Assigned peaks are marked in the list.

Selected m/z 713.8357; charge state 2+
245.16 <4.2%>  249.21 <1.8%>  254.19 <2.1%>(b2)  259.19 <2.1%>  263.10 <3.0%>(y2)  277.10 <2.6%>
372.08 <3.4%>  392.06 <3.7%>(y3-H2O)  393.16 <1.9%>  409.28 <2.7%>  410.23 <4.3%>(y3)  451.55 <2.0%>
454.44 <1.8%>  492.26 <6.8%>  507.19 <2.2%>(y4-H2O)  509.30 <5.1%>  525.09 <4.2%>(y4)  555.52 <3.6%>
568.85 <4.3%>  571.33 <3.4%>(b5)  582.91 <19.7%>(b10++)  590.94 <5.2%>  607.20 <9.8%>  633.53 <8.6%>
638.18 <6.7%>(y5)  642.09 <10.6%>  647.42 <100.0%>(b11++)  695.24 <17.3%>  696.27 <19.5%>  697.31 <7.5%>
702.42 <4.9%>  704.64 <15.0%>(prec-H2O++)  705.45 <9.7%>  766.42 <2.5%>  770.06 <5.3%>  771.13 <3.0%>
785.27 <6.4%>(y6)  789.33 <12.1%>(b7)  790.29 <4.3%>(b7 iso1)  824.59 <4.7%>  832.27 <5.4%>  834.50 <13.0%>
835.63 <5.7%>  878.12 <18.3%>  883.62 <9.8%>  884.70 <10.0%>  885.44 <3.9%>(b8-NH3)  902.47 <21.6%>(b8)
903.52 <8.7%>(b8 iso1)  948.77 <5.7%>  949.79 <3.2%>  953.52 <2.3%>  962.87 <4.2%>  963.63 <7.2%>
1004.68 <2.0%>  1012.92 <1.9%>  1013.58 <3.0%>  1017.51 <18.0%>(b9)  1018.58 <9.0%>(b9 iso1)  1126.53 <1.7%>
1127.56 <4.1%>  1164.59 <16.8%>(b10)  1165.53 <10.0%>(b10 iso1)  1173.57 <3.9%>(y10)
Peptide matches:
  RPPGYAFLDFED [secure]
Mods: none; Formula: C67H91N15O20; Error: +0.3 ppm; Cleavages seen: 8 of 11; Observed mass: 1425.657 Da

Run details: The sample is from Arabidopsis thaliana. Digestion was done with trypsin. Measurements were performed with LTQ Orbitrap Velos as the instrument. Fragment masses are of low resolution, good to about 0.5 m/z.